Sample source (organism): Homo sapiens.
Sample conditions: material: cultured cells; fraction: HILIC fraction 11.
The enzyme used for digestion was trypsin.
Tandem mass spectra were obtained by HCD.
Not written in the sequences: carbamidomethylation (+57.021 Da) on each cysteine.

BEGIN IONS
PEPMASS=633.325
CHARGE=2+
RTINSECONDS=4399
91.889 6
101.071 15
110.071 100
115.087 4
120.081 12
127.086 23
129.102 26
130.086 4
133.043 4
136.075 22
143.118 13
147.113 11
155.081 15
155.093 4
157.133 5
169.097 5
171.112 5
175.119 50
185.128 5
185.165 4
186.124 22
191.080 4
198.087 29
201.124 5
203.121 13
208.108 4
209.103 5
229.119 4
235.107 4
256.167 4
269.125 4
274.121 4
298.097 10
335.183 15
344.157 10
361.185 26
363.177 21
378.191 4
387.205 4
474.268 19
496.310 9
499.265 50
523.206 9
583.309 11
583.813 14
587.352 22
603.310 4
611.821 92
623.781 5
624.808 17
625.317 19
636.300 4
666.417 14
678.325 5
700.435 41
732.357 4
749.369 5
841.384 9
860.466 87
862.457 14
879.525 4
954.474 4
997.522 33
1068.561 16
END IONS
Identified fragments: 175.119 -> y(1) +R, 361.185 -> y(3) +GE, 474.268 -> y(4) +L, 587.352 -> y(5) +L, 700.435 -> y(6) +L, 860.466 -> y(7) +C, 997.522 -> y(8) +H, 499.265 -> y(8) 2+, 1068.561 -> y(9) +A, 583.309 -> y(10) 2+ +P, 198.087 -> b(2) +[Carbamyl]-GP, 269.125 -> b(3) +A, 344.157 -> y(3)-NH3, 624.808 -> precursor-NH3 2+, 143.118 -> int(LG-CO), 169.097 -> int(PA), 171.112 -> int(LG), 209.103 -> int(AH), 274.121 -> int(CL), 298.097 -> int(HC), 387.205 -> int(CLL), 110.071 -> imm. H, 133.043 -> imm. C(cam), 583.813 -> y(10) 2+ iso1
Possible identities:
#1 [Carbamyl]-GPAHCLLLGER (99%)
Formula: C53H88N18O16S
Monoisotopic mass: 1264.6346 Da
Matched intensity: 56%
Bonds covered: 9 of 10
Organism: Homo sapiens
Neutral mass: 1264.635 Da